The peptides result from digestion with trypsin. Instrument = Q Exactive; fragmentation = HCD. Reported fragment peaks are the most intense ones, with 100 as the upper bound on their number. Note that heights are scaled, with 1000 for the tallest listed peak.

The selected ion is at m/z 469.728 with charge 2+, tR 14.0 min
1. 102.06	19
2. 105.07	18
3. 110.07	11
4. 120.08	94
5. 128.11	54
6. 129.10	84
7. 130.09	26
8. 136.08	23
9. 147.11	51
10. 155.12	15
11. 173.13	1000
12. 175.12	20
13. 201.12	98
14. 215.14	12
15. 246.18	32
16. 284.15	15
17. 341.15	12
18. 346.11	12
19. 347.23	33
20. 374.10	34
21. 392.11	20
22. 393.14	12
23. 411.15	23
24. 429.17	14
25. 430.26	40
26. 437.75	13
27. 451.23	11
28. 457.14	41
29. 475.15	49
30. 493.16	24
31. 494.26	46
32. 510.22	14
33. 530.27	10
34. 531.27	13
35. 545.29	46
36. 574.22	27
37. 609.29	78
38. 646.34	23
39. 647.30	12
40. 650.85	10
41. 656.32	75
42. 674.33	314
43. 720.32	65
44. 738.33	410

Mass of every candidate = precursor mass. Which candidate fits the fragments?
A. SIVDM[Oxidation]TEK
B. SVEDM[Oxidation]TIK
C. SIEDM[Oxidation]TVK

Answer: C

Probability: 0.99
Explained peaks: 173.13 is a2; 738.33 is y6; 674.33 is y6-CH4SO; 201.12 is b2; 129.10 is y1-H2O; 609.29 is y5; 720.32 is y6-H2O; 147.11 is y1; 545.29 is y5-CH4SO; 494.26 is y4; 430.26 is y4-CH4SO; 374.10 is EDM[Oxidation]-H2O internal; 347.23 is y3; 246.18 is y2; 574.22 is b5-H2O; 130.09 is y1-NH3; 493.16 is EDM[Oxidation]T internal; 392.11 is EDM[Oxidation] internal; 102.06 is imm E